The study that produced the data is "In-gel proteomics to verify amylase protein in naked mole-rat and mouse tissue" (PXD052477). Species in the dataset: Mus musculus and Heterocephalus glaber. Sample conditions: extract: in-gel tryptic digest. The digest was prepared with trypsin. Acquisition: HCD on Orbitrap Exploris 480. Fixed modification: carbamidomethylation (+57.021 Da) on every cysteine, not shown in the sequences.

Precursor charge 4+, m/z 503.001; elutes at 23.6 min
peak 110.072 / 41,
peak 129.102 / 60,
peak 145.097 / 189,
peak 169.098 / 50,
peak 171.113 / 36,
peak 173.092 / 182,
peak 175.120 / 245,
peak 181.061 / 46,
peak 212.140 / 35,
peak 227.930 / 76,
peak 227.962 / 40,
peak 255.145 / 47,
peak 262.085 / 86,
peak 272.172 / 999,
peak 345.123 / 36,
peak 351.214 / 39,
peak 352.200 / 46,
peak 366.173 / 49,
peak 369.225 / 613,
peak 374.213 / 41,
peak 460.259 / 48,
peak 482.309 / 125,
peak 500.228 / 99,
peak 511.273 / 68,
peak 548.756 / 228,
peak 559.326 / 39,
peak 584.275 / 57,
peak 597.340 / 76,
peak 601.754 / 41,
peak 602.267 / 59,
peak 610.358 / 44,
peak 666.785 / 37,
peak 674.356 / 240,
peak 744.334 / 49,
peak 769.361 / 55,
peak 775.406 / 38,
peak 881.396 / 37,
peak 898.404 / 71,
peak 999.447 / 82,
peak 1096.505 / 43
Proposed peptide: KM[Oxidation]LAVDPAAPTEEEHAQR
Confidence: near certain, 99%
Runners-up: none in contention
PTMs: oxidation on M2 | Elemental formula: C84H137N25O30S | Calculated mass: 2007.9684 Da | Share of listed intensity explained: 33% | Cleavages seen: 11 of 17 | Neutral mass: 2007.975 Da | Order not fixed by the main ion series: K1-A4, P7-A8, A16-Q17
Ion assignments: immonium H at 110.072 | y1 at 175.120 | b2-CH4SO at 212.140 | y9^3 at 366.173 | y3 at 374.213 | b4 at 460.259 | y8^2 at 500.228 | y4 at 511.273 | y9^2 at 548.756 | b5 at 559.326 | y10^2 at 584.275 | b6-CH4SO at 610.358 | b6 at 674.356 | y6 at 769.361 | y7 at 898.404 | y8 at 999.447 | y9 at 1096.505